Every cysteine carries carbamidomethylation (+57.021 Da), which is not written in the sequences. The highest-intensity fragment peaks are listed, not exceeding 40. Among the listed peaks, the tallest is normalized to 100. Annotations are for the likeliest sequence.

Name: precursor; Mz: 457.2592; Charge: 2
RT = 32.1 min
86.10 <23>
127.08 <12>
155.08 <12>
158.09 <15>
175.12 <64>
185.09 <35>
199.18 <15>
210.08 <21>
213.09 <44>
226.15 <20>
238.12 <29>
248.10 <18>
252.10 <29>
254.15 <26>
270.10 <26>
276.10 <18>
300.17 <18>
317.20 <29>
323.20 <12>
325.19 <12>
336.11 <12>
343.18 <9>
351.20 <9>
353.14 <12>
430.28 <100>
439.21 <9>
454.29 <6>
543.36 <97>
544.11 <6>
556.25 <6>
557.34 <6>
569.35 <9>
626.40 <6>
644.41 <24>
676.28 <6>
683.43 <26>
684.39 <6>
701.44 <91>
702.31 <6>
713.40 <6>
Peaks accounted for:
- 175.12: y1 +R
- 317.20: y3 +AA
- 430.28: y4 +L
- 543.36: y5 +L
- 644.41: y6 +T
- 701.44: y7 +G
- 213.09: b2 +DP
- 270.10: b3 +G
- 158.09: y1-NH3
- 300.17: y3-NH3
- 626.40: y6-H2O
- 683.43: y7-H2O
- 684.39: y7-NH3
- 252.10: b3-H2O
- 353.14: b4-H2O
- 185.09: a2
- 86.10: imm(L/I)
Leading candidate: DPGTLLAAR, 99%
Modifications: none
Molecular formula: C39H68N12O13
Calculated mass: 912.5029 Da
Error: +1.1 ppm
Explained intensity: 70%
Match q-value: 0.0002
Precursor neutral mass: 912.504 Da
Residues whose order the peaks leave open: D1-P2

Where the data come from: Protease: trypsin.